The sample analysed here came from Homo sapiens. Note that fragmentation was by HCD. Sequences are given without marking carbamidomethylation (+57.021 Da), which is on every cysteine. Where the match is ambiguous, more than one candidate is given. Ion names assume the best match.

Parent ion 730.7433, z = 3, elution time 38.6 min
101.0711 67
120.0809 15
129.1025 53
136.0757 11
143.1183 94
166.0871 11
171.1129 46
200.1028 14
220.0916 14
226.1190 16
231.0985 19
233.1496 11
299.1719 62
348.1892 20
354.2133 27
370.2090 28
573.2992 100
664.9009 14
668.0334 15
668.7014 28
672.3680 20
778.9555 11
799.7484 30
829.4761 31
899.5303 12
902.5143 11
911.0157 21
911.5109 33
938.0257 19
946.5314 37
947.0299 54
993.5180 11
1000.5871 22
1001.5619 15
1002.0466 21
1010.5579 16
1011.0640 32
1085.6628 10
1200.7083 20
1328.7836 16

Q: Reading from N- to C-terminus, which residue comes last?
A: The residue is serine (S).

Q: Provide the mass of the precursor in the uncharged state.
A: The calculation (m/z − 1.00728) × 3 returns 2189.208 Da.

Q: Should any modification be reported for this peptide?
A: No, nothing to report.

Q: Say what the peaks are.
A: 220.09: y2 +NS | 348.19: y3 +K | 573.30: y5 +PQ | 672.37: y6 +V | 899.53: y8 +VK | 1000.59: y9 +T | 1200.71: y11 +TV | 1328.78: y12 +K | 664.90: y12^2+ | 778.96: y14^2+ +EV | 829.48: y15^2+ +T | 911.02: y16^2+ +Y | 946.53: y17^2+ +A | 1010.56: y18^2+ +Q | 171.11: b2 +GL | 299.17: b3 +Q | 370.21: b4 +A | 166.09: y3-NH3^2+ | 938.03: y17-NH3^2+ | 1001.56: y18-H2O^2+ | 1002.05: y18-NH3^2+ | 143.12: a2 | 200.10: internal QA | 226.12: internal PQ | 231.10: internal TE | 354.21: internal PQK | 101.07: immonium Q | 136.08: immonium Y | 911.51: y16^2+ isotope | 947.03: y17^2+ isotope | 1011.06: y18^2+ isotope

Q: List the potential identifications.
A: GLQAYTEVKTVTVKVPQKNS
Estimated probability: 99%
Runners-up: none close